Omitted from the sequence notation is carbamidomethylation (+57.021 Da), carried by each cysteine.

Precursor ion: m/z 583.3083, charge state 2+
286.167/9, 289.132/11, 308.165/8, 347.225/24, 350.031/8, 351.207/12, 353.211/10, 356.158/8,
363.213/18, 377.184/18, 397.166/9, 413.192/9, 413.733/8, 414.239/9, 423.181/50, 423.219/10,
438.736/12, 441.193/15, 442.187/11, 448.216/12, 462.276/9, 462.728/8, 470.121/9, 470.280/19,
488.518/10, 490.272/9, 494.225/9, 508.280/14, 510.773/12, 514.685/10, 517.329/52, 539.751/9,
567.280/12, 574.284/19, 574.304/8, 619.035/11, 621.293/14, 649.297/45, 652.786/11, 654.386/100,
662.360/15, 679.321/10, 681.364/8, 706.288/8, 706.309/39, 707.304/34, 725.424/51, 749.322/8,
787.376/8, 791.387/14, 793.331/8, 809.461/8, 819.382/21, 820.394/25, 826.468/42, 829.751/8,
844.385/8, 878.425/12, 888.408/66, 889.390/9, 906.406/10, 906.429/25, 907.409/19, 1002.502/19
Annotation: 347.23 = y3, 517.33 = y5, 654.39 = y6, 725.42 = y7, 363.21 = y7++, 826.47 = y8, 413.73 = y8++, 470.28 = y9++, 441.19 = b4, 649.30 = b6, 706.31 = b7, 819.38 = b8, 906.43 = b9, 423.18 = b4-H2O, 494.23 = b5-H2O, 888.41 = b9-H2O, 889.39 = b9-NH3, 621.29 = a6, 878.43 = a9, 574.30 = precursor-H2O++
Matches:
#1 (-17.03)-QDLTAHGISIK: confident
Explained intensity: 55% | Bond coverage: 8 of 10 | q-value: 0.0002

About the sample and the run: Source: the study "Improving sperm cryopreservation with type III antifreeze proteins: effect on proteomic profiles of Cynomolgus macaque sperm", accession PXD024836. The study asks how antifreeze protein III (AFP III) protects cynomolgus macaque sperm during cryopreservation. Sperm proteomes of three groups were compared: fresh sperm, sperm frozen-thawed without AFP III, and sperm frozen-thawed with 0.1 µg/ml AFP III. Conditions of this sample: organism: Macaca fascicularis; material: sperm. Enzymatic digestion was performed using trypsin. Analysis was carried out on timsTOF Pro.